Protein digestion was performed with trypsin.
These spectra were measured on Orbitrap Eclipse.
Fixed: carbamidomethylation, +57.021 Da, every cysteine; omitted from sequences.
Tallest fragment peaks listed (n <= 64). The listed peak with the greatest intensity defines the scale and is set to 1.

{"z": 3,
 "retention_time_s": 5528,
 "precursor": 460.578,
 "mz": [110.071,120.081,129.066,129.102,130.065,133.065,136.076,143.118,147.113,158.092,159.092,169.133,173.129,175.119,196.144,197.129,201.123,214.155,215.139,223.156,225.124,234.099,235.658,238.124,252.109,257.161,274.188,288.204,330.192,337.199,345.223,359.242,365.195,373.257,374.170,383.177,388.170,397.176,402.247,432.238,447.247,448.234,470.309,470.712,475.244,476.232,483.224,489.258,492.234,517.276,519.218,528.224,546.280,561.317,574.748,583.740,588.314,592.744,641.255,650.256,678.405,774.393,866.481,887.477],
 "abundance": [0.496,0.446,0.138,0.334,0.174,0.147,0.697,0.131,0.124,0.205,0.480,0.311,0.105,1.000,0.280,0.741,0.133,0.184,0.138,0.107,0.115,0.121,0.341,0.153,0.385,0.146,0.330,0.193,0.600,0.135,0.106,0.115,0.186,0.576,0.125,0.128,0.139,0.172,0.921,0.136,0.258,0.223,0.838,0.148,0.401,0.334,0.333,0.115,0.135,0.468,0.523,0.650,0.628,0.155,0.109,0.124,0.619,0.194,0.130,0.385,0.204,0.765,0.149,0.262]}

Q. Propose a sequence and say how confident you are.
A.
1) QLGGHIWADGGIR | very high, 99%

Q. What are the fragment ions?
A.
175.119: y1
402.247: y4
774.393: y7
588.314: y6
110.071: Imm-H
159.092: Imm-W
517.276: y5
475.244: b5-18
252.109: int(GGH)
476.232: b5-17
887.477: y8
158.092: y1-17
288.204: y2
365.195: int(LGGH)
214.155: a2
238.124: b5-18^2+
225.124: b2-17
345.223: y3

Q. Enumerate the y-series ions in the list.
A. y1, y2, y3, y4, y5, y6, y7 and y8.

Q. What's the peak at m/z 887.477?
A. The peak at m/z 887.477 comes from y8, that is, the last 8 residues (IWADGGIR), charge 1+.

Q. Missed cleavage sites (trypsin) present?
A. Missed cleavages: none.

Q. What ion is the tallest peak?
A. It is y1 at m/z 175.119: the last residue (R), charge 1+.